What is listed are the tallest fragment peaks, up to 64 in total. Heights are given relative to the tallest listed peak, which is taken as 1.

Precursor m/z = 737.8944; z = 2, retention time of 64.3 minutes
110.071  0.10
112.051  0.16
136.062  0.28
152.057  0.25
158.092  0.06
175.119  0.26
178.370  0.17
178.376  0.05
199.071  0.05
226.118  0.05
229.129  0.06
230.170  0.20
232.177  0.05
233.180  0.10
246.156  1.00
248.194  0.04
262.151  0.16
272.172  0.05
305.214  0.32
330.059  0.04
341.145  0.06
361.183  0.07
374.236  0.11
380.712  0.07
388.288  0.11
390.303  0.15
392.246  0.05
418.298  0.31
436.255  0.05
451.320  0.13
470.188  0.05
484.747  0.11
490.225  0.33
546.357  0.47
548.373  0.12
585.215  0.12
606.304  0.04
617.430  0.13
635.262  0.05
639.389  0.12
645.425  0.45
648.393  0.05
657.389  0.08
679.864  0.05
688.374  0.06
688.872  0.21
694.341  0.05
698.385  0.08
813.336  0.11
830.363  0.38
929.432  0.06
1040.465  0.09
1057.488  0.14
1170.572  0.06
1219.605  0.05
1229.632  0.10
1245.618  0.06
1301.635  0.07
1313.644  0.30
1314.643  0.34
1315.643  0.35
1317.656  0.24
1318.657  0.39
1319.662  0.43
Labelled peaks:
158.092 → y1-NH3
175.119 → y1
226.118 → internal PQ
229.129 → y2-NH3
246.156 → y2
305.214 → cleaved tag
341.145 → internal PQD
361.183 → y3
390.303 → a1
418.298 → b1
470.188 → internal PQDE
490.225 → y4
546.357 → b2
585.215 → internal PQDED
617.430 → a3
645.425 → b3
813.336 → y7-NH3
830.363 → y7
929.432 → y8
1040.465 → y9-NH3
1057.488 → y9
1229.632 → b8
Potential peptides: {"(tmtpro)-IQVPQDEDAR": "99%"}
Mods: a TMTpro tag on the N-terminus | Theoretical neutral mass: 1473.7748 Da | Precursor mass error: -0.4 ppm | Intensity explained: 46% | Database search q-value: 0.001 | Protein match: Staphylococcal nuclease domain-containing protein 1 (Snd1, Q78PY7) | Protein's organism: Mus musculus | Cleavage: one end was not made by the enzyme

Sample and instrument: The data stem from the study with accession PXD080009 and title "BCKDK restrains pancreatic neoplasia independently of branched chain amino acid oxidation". The sample analysed here came from Mus musculus. The sample: material: pancreas tissue; extract: phosphopeptide enrichment (Fe-NTA). Digestion protease: trypsin. Which instrument and fragmentation? Orbitrap Fusion Lumos and HCD.